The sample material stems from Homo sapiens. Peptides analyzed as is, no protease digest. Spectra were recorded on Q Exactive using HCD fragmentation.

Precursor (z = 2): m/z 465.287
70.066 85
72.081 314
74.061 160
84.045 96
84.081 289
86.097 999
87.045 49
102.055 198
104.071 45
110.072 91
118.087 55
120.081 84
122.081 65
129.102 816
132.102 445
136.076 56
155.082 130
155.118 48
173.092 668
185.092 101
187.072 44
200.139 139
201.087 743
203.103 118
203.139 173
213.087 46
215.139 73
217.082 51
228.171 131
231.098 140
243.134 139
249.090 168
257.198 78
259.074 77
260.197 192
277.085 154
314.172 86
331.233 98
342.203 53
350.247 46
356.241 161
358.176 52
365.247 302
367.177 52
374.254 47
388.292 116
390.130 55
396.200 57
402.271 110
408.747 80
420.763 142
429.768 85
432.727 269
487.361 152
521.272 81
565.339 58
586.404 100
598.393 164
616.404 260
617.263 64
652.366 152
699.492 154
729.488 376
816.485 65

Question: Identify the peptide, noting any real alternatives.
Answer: {"AELEVKKL": "99%"}

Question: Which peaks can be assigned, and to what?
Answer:
* 72.081 = Imm-V
* 84.045 = Imm-E-H2O
* 84.081 = Imm-K-NH3
* 86.097 = Imm-L/I
* 102.055 = Imm-E
* 132.102 = y1
* 173.092 = a2
* 201.087 = b2
* 215.139 = int EL-CO
* 228.171 = int VK
* 243.134 = int EL
* 257.198 = int KK
* 260.197 = y2
* 314.172 = b3
* 342.203 = int LEV
* 356.241 = y6-H2O(2+)
* 365.247 = y6(2+)
* 388.292 = y3
* 420.763 = y7-H2O(2+)
* 429.768 = y7(2+)
* 487.361 = y4
* 598.393 = y5-H2O
* 616.404 = y5
* 652.366 = b6-H2O
* 729.488 = y6

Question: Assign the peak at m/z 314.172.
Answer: m/z 314.172 is b3: the first 3 residues (AEL), charge 1+.

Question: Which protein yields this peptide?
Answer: SLAIN motif-containing protein 1 (SLAIN1, Q8ND83), residues 25 to 32.